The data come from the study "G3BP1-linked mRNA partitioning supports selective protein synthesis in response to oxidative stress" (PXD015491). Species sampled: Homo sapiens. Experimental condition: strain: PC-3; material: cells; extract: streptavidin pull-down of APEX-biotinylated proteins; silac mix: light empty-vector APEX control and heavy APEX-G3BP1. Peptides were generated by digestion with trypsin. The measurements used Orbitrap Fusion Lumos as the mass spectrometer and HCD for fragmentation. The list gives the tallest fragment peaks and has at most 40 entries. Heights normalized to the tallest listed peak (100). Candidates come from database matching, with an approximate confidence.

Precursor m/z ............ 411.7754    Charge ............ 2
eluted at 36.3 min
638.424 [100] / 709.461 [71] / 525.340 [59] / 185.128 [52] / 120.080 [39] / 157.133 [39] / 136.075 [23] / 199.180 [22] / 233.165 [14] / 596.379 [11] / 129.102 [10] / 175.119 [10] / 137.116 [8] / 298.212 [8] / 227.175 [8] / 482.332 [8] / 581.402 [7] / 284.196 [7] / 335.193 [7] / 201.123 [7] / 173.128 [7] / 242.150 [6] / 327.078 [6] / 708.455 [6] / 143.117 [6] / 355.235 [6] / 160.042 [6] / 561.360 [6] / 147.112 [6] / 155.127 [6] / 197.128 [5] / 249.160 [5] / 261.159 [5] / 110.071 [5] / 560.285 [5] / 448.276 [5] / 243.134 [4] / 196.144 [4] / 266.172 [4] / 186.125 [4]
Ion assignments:
m/z 284.196: y2
m/z 525.340: y4
m/z 709.461: y6
m/z 355.235: y6^2
m/z 185.128: b2
m/z 298.212: b3
m/z 638.424: b6
m/z 157.133: a2
m/z 199.180: int(LL-CO)
m/z 227.175: int(LL)
m/z 242.150: int(LQ)
Best hit: LALLQVR[Label:13C(6)15N(4)] (prob. 0.95)
Modified residues: a heavy SILAC label on R7; Calculated mass: 821.5362 Da; Bonds covered: 5 of 6; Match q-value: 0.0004; Precursor neutral mass: 821.536 Da